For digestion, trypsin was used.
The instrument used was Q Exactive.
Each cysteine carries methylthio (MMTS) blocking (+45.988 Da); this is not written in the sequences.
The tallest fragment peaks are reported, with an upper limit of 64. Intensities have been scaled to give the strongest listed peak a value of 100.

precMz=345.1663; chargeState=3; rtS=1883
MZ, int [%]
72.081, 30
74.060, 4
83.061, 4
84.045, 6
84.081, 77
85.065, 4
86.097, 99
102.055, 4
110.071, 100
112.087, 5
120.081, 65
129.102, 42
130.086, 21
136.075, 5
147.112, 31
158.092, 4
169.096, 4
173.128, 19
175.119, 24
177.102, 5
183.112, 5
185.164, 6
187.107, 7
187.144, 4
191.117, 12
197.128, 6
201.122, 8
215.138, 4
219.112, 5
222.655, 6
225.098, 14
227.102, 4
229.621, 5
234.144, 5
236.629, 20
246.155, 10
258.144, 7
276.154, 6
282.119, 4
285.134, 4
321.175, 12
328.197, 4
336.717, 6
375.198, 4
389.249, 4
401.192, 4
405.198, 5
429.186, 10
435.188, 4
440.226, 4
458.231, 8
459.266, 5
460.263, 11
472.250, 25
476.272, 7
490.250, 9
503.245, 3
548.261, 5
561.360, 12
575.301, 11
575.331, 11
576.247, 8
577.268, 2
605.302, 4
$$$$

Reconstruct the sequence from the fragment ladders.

The neutral mass calculated from the precursor m/z 345.1663 and charge 3+ is 1032.477 Da.

y ions: C-terminus first, starting mass water plus a proton (19.018):
y1 147.112: +128.094 = K
y2 234.144: +87.032 = S
y3 321.175: +87.031 = S
y4 458.231: +137.056 = H
y5 605.302: +147.071 = F
Remaining mass between the last y ion and MH+: 428.18 = a gap, left open

b series read N-terminus first; origin at a proton (1.007):
b2 225.098: +224.091 = a gap that may be H + S (this step gives no order)
b3 282.119: +57.021 = G
b4 429.186: +147.067 = F

Partial sequence: [224.091]GFFHSSK.

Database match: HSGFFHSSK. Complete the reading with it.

224.091 = HS (calculated 224.091)
Calculated mass 1032.478 Da; observed 1032.477 Da.

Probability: 0.99
Identified fragments: 74.060 [y1^2], 84.081 [imm K-NH3], 110.071 [imm H], 120.081 [imm F], 129.102 [y1-H2O], 130.086 [y1-NH3], 147.112 [y1], 225.098 [b2], 229.621 [y4^2], 234.144 [y2], 282.119 [b3], 321.175 [y3], 401.192 [a4], 405.198 [y7^2], 429.186 [b4], 435.188 [b8-H2O^2], 440.226 [y4-H2O], 458.231 [y4], 605.302 [y5]